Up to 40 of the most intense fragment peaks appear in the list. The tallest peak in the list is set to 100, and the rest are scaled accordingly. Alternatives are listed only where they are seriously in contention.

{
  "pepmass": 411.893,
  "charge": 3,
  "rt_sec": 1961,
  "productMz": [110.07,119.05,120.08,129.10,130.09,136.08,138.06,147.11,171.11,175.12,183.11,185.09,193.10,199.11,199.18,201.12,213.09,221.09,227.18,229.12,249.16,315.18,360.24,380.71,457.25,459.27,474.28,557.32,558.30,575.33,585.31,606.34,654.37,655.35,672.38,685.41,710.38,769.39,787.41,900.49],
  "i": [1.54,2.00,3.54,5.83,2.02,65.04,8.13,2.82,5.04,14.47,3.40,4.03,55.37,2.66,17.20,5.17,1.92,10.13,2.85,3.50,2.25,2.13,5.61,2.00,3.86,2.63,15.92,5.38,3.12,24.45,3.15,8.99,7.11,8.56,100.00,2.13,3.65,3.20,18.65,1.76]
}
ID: GYIIDPTNGKR, 0.99
Modified residues: none
Molecular formula: C54H88N16O17
Calculated mass: 1232.6513 Da
Explained intensity: 87%
Bonds covered: 8 of 10
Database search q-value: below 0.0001
From protein: DUF2147 domain-containing protein (FUT82_13195, A0A0B7GRJ3)
Position in protein: 108-118
Measured neutral mass: 1232.657 Da
Peak labels: Imm-Y = 136.08 | PT-CO internal = 171.11 | y1 = 175.12 | DP-CO internal = 185.09 | a2 = 193.10 | PT internal = 199.11 | II-CO internal = 199.18 | ID-CO internal = 201.12 | DP internal = 213.09 | b2 = 221.09 | II internal = 227.18 | ID internal = 229.12 | y3 = 360.24 | y4-NH3 = 457.25 | y4 = 474.28 | y5-H2O = 557.32 | y5-NH3 = 558.30 | y5 = 575.33 | y6-H2O = 654.37 | y6-NH3 = 655.35 | y6 = 672.38 | y7 = 787.41 | y8 = 900.49

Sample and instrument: Sample details: material: cell pellet. The proteins underwent trypsin digestion. Data acquired on Q Exactive.